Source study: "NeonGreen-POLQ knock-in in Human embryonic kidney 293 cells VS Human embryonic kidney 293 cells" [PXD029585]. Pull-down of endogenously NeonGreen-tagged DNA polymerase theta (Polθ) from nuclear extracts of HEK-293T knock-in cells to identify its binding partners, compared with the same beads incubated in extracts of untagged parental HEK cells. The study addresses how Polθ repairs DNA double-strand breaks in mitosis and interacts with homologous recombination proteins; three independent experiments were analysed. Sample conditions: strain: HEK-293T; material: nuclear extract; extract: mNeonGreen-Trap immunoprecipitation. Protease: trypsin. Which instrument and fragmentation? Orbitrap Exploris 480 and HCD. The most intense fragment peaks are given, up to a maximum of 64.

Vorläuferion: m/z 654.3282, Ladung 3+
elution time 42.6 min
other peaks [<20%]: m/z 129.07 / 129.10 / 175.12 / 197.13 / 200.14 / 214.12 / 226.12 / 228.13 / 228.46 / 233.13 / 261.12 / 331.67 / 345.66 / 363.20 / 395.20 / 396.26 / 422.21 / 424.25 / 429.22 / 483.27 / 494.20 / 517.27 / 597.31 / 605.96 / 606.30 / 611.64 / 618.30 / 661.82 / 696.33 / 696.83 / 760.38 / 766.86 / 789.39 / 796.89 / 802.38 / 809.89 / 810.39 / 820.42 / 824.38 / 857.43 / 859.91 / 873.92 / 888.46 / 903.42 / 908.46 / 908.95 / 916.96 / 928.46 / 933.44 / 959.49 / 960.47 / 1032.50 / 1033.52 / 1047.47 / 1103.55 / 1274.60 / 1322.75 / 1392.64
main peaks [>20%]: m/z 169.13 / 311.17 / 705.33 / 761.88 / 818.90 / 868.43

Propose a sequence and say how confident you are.
GAPVNISSSDLTGRQDTSR
How sure: 99%
Other candidates: none close

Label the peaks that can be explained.
y15++ = 818.90 | y13++ = 705.33 | int PV-CO = 169.13 | y16++ = 868.43 | y14++ = 761.88 | int PVN = 311.17 | y9++ = 517.27 | int PV = 197.13 | y3 = 363.20 | y17++ = 916.96 | y12++ = 661.82 | y15-NH3++ = 810.39 | y17+++ = 611.64 | b3 = 226.12 | int NI-CO = 200.14 | y1 = 175.12 | y15-H2O++ = 809.89 | y16-NH3++ = 859.91 | y11++ = 618.30 | int PVNI = 424.25 | y8-NH3 = 903.42 | b2 = 129.07 | y7-NH3 = 802.38 | int NI = 228.13 | y13-NH3 = 1392.64 | y13-NH3++ = 696.83 | int VN = 214.12 | y13-H2O++ = 696.33 | b5-NH3 = 422.21